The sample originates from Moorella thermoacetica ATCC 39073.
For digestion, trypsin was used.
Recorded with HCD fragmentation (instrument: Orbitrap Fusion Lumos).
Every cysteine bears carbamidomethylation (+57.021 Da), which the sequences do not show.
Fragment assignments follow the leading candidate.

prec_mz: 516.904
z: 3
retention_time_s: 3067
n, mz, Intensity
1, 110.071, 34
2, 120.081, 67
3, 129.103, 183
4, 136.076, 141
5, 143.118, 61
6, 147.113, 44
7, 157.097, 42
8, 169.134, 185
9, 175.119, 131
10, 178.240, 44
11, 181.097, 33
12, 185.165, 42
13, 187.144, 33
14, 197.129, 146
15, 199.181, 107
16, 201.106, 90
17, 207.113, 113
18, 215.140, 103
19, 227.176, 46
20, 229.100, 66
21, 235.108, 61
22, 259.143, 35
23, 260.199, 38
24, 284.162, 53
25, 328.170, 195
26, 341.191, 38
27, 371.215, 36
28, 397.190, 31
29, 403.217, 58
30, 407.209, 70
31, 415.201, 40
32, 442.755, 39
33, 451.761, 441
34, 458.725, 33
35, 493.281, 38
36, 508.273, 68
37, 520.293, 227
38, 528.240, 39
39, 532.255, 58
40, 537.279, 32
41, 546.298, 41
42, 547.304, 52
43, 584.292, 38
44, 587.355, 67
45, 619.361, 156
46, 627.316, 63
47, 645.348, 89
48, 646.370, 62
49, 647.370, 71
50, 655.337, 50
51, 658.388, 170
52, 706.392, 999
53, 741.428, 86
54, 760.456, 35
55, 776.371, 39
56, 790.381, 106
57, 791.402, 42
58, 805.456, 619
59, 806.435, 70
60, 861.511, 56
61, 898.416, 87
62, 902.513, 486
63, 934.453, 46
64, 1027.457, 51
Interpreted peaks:
| m/z | ion |
|---|---|
| 147.113 | y1 +K |
| 341.191 | y3 +HG |
| 584.292 | y5 +GW |
| 655.337 | y6 +A |
| 328.170 | y6++ |
| 898.416 | y8 +N[Deamidated]Q |
| 1027.457 | y9 +E |
| 157.097 | b2 +GV |
| 129.103 | a2 |
| 110.071 | H immonium |
| 120.081 | F immonium |
Assignment: GVSFMEN[Deamidated]QAGWHGK
Match probability: 0.55
Could also be: GVSFMENQ[Deamidated]AGWHGK (0.15)
Too few site-determining ions to place the modification firmly.
Precursor neutral mass: 1547.690 Da